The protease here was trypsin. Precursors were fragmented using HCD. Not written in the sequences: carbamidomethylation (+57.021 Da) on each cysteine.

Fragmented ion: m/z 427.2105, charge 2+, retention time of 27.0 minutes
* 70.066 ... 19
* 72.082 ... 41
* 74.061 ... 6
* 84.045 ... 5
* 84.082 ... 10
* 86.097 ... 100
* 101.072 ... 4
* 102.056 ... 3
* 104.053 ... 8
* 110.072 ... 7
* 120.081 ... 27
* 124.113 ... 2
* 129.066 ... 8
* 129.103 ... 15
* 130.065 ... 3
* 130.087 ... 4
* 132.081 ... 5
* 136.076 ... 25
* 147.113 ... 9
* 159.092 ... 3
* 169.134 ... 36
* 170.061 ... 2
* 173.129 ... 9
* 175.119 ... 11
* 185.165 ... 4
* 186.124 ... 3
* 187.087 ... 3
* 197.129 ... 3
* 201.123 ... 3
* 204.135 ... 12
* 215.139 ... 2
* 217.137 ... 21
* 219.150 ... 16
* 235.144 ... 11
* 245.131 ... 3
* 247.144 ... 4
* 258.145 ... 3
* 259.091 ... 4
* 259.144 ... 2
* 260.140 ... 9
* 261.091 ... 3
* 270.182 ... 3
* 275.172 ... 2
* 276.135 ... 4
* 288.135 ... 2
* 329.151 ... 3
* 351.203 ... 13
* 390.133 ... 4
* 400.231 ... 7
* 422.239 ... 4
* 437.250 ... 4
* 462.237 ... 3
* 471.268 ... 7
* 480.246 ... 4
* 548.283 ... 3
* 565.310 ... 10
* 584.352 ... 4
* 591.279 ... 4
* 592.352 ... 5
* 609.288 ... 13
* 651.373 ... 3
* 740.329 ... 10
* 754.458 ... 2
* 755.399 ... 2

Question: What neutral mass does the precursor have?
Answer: It comes to 852.406 Da, via (m/z − 1.00728) × 2.

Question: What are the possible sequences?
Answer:
  LMEEFGK (confidence 99%)

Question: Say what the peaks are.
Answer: 86.10 imm L/I | 120.08 imm F | 217.14 a2 | 129.10 y1-H2O | 351.20 y3 | 609.29 y5 | 204.14 y2 | 740.33 y6 | 84.08 imm K-NH3 | 147.11 y1 | 104.05 imm M | 84.05 imm E-H2O | 591.28 y5-H2O | 130.09 y1-NH3 | 390.13 internal-MEE | 480.25 y4 | 102.06 imm E | 186.12 y2-H2O | 245.13 b2 | 462.24 y4-H2O